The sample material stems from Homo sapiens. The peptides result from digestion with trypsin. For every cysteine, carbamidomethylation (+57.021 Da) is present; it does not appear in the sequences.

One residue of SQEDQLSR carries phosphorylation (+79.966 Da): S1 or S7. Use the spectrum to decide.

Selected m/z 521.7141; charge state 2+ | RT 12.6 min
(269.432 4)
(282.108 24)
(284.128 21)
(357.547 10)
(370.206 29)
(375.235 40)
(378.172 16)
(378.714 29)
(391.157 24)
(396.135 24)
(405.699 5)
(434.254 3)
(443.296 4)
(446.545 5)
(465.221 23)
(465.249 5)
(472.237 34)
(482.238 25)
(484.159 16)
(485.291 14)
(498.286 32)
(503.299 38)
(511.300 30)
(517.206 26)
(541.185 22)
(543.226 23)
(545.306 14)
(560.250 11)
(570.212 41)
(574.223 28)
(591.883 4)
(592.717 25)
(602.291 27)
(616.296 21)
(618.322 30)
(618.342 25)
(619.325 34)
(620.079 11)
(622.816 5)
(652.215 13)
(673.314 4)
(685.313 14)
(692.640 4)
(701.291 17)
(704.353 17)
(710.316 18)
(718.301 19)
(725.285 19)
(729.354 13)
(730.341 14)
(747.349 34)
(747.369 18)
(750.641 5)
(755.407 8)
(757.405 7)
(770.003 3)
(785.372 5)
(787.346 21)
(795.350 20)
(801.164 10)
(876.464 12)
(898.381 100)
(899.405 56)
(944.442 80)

S1, not S7, is consistent with y3 at 375.235, y4 at 503.299 and y5 at 618.322. Site = S1; peptide = S[Phospho]QEDQLSR.

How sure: almost certain, 99%
Annotated peaks:
570.212 b5-H3PO4
375.235 y3
503.299 y4
618.322 y5
747.369 y6
730.341 y6-NH3
485.291 y4-H2O
729.354 y6-H2O